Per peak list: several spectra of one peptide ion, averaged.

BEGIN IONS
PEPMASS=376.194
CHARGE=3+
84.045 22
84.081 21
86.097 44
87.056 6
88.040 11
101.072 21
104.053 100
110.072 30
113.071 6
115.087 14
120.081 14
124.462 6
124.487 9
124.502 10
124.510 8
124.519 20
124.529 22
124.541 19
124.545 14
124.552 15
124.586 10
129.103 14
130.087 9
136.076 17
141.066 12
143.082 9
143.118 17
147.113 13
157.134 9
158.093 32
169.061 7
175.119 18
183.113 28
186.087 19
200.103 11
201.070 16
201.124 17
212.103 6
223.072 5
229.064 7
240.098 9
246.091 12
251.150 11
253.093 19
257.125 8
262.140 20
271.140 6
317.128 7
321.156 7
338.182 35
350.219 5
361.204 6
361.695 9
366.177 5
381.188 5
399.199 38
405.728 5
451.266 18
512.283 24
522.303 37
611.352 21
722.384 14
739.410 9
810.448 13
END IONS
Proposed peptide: MNAAQVLHDK (0.99)
Explained intensity: 50%; Stretches of unproven order: M1-N2
Peak identities:
immonium M: 104.05
immonium L/I: 86.10
y3: 399.20
immonium H: 110.07
y4: 512.28
immonium Q-NH3: 84.05
immonium K-NH3: 84.08
y5: 611.35
immonium Q: 101.07
y2: 262.14
y6-NH3: 722.38
y1-H2O: 129.10
y1: 147.11
y7: 810.45
b2: 246.09
immonium D: 88.04
y3²⁺: 200.10
y1-NH3: 130.09
y6: 739.41
y6-NH3²⁺: 361.70
int NAA: 257.13
b3: 317.13
b2-NH3: 229.06
immonium N: 87.06
int AAQ: 271.14
y6-H2O²⁺: 361.20
y3-H2O: 381.19
int LHD: 366.18
y7²⁺: 405.73
int VLH: 350.22

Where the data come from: The analysed material came from Escherichia coli. MS/MS fragmentation: HCD.